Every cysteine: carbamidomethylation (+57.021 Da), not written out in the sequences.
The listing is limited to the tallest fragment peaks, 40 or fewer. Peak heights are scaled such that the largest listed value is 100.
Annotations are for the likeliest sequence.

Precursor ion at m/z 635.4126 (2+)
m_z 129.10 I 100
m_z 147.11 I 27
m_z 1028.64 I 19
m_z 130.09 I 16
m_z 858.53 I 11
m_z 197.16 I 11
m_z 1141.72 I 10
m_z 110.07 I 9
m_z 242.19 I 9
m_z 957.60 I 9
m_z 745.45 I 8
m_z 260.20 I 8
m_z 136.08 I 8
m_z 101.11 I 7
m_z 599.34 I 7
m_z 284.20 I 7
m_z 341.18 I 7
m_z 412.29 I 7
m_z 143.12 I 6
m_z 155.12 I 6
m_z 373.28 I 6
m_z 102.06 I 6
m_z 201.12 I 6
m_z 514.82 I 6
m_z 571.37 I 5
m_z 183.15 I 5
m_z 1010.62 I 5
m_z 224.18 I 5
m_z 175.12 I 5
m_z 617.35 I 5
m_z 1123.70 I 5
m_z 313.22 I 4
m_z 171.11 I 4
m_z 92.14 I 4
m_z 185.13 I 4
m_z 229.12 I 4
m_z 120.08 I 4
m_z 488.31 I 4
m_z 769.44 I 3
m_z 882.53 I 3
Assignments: 147.11 y1, 260.20 y2, 373.28 y3, 488.31 y4, 617.35 y5, 745.45 y6, 858.53 y7, 957.60 y8, 1028.64 y9, 514.82 y9++, 1141.72 y10, 571.37 y10++, 242.19 b2, 313.22 b3, 412.29 b4, 1010.62 b9, 1123.70 b10, 129.10 y1-H2O, 130.09 y1-NH3, 599.34 y5-H2O, 224.18 b2-H2O, 101.11 a1, 143.12 internal-AV-CO, 171.11 internal-AV, 185.13 internal-LA, 201.12 internal-DL-CO, 229.12 internal-DL, 284.20 internal-LAV, 102.06 imm. E
Suggested sequence: KLAVLKEDLLK
Probability correct: 99%
Lower-ranked matches: none
Calculated monoisotopic mass: 1268.8068 Da
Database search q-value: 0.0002
Protein match: Phosphoglucomutase (pgcA_1, C7G6G9)
Residues: 562-572
Organism: Roseburia intestinalis
Observed mass: 1268.811 Da

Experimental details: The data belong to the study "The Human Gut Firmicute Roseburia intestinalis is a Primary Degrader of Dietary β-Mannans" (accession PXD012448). The sample material stems from Roseburia intestinalis L1-82. Experimental condition: strain: L1-82; genome: PRJNA30005; medium: YCFA with 0.5% acetylated galactoglucomannan; time: mid-exponential phase. Proteins were digested with trypsin. Precursors were fragmented using HCD; instrument: Q Exactive.